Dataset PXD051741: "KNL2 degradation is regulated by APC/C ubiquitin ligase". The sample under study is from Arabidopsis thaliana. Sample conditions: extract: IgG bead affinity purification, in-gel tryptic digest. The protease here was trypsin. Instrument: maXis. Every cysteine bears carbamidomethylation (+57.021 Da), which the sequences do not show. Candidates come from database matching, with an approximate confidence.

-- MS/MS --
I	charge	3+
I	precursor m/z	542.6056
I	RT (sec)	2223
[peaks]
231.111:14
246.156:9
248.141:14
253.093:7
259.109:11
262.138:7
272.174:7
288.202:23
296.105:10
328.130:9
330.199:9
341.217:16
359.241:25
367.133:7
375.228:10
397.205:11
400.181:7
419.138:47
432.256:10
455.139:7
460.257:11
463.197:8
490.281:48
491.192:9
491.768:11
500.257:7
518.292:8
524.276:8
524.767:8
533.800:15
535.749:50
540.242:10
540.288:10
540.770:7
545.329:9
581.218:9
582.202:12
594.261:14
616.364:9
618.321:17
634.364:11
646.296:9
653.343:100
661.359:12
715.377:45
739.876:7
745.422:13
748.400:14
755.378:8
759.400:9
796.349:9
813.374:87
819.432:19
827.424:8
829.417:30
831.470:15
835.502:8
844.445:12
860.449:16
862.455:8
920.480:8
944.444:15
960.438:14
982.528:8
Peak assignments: y7 = 715.377, y9 = 829.417, y6 = 618.321, y10 = 944.444, y3 = 375.228, y4 = 432.256, y13-17^2+ = 646.296, y8-17 = 755.378, y15^2+ = 739.876
Likeliest peptide: FGILNHDGGPGEGLSR
Reliability: 0.90
Modified residues: none
Precursor error: -0.5 ppm
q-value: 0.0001